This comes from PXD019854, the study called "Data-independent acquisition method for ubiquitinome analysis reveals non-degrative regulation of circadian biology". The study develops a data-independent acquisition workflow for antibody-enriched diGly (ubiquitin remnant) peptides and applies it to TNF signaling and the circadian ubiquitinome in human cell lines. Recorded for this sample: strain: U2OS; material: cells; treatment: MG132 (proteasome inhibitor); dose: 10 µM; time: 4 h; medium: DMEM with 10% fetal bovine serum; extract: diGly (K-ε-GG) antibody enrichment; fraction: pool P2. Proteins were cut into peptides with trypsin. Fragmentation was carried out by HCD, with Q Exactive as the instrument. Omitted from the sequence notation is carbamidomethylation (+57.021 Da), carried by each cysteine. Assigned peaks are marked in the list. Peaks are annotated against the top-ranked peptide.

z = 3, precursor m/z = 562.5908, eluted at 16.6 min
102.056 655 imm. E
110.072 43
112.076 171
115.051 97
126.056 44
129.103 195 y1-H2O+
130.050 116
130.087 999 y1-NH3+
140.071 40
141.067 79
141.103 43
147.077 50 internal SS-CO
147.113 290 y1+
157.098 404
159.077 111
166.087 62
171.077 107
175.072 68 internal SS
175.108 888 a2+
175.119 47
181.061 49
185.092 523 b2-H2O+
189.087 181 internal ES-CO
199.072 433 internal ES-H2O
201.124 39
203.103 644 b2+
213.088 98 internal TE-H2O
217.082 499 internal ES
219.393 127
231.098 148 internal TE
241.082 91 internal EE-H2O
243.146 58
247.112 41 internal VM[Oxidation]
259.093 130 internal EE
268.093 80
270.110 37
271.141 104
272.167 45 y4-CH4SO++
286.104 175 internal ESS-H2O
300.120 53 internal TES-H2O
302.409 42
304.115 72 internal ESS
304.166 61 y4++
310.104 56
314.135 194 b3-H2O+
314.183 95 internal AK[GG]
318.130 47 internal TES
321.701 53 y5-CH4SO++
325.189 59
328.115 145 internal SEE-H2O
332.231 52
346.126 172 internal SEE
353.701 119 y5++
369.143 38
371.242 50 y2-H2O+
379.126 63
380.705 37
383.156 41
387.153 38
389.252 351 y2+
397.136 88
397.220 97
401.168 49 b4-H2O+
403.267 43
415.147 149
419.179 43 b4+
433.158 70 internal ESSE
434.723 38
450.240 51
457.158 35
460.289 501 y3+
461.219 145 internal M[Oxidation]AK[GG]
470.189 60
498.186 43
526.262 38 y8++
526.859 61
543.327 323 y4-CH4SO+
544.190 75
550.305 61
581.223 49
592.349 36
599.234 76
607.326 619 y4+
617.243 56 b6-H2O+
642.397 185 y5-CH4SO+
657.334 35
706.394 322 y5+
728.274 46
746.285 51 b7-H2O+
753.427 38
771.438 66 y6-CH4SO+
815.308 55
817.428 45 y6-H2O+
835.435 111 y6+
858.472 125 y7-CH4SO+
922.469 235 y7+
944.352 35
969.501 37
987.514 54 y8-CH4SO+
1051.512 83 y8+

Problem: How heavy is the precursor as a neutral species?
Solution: The calculation (m/z − 1.00728) × 3 returns 1684.751 Da.

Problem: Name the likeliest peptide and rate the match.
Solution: TTESSEESEVM[Oxidation]AK[GG]K, 0.99